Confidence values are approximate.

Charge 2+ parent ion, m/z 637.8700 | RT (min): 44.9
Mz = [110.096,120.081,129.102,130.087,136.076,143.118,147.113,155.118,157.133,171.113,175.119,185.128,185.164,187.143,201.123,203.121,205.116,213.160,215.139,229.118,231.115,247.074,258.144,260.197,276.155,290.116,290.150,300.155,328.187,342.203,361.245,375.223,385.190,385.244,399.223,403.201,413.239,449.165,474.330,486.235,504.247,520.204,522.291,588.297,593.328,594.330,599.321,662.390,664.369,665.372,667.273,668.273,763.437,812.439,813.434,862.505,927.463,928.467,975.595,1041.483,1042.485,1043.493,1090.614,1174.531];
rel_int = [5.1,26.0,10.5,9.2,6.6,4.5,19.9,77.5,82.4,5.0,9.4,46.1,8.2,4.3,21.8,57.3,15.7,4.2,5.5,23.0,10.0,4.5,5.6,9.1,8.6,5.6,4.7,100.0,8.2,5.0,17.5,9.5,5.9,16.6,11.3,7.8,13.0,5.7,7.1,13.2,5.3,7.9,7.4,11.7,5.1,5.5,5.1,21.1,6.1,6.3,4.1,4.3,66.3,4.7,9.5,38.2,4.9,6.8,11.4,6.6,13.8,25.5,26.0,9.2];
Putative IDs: {"ALDLVTGMLTIK": "90%"}
Mods: none
Calculated mass: 1273.7316 Da
Error: -4.8 ppm
Explained intensity: 58%
Bonds covered: 9 of 11
Organism: Homo sapiens
Measured neutral mass: 1273.725 Da
Assignments: y1 147.11 | y2 260.20 | y3 361.25 | y4 474.33 | y6 662.39 | y7 763.44 | y8 862.51 | y9 975.60 | y10 1090.61 | b2 185.13 | b3 300.16 | b4 413.24 | y1-H2O 129.10 | y1-NH3 130.09 | a2 157.13 | a4 385.24 | int. LV-CO 185.16 | int. LT-CO 187.14 | int. VT 201.12 | int. LV 213.16 | int. LT 215.14 | int. LD 229.12 | int. VTG 258.14 | int. TGM 290.12 | int. DLV 328.19 | int. LDL 342.20 | int. TGML 403.20

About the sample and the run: Sample source (organism): Homo sapiens. Experimental condition: material: urine; clinical group: healthy; extract: protein fraction (ultrafiltration retentate, digested); fraction: fraction 3-5; method: LC-MS/MS, Q Exactive. Fragmentation used: HCD.